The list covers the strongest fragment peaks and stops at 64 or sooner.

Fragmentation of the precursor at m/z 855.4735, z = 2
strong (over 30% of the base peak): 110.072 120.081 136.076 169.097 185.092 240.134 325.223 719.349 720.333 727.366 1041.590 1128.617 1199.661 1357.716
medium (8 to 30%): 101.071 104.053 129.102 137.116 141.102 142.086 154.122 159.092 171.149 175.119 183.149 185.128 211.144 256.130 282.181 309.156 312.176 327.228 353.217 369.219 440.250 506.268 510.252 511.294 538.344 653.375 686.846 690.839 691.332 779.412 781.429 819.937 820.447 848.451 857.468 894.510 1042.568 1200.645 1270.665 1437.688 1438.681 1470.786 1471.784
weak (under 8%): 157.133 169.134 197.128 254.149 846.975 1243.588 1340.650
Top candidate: APAISAASFLQDLIHR (prob. 0.99)
Modified residues: none
Theoretical neutral mass: 1708.9261 Da
Precursor error: +3.7 ppm
Share of listed intensity explained: 53%
From protein: Metal cation symporter ZIP14 (SLC39A14, Q15043)
Organism: Homo sapiens
Peak labels: 175.119 = y1 +R | 312.176 = y2 +H | 538.344 = y4 +LI | 653.375 = y5 +D | 781.429 = y6 +Q | 894.510 = y7 +L | 1041.590 = y8 +F | 1128.617 = y9 +S | 1199.661 = y10 +A | 1270.665 = y11 +A | 1357.716 = y12 +S | 1470.786 = y13 +I | 819.937 = y15²⁺ +PA | 169.097 = b2 +AP | 240.134 = b3 +A | 353.217 = b4 +I | 440.250 = b5 +S | 511.294 = b6 +A | 141.102 = a2 | 325.223 = a4 | 157.133 = int. AI-CO | 185.128 = int. AI | 282.181 = int. PAI | 101.071 = imm. Q | 110.072 = imm. H | 120.081 = imm. F

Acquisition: Biological source: Homo sapiens. Experimental condition: material: cultured cells; method: SILAC triplex (light, medium, heavy), Q Exactive HCD DDA; mixed cell types: embryonic stem cells, embryonic stem cell-derived MSC, bone marrow-derived MSC; extract: cytosolic protein fraction; fraction: 9. Which fragmentation method? HCD.